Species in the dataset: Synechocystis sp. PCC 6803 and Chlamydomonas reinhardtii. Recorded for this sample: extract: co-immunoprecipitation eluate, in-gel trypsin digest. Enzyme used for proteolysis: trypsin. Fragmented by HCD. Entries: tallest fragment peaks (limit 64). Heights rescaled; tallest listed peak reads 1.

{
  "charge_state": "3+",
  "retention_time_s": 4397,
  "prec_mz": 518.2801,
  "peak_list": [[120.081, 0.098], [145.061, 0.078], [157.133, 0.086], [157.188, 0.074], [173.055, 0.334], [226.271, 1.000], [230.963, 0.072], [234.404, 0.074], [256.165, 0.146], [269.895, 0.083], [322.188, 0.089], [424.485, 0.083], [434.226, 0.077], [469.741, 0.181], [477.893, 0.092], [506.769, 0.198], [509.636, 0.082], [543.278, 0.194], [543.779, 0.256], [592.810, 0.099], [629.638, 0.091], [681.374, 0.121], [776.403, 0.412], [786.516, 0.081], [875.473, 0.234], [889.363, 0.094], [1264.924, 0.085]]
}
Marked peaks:
mz,ion
776.403,y6
875.473,y7
506.769,y8++
173.055,b2
145.061,a2
256.165,int ALA
322.188,int ALH
120.081,F immonium
Leading candidate: DGALALHVFQTRPQ 90%
Modifications: none | Molecular formula: C69H109N21O20 | Calculated mass: 1551.8158 Da | Bond coverage: 4 of 13 | Organism: Chlamydomonas reinhardtii | Residues whose order the peaks leave open: D1-G2, A3-L6, F9-Q14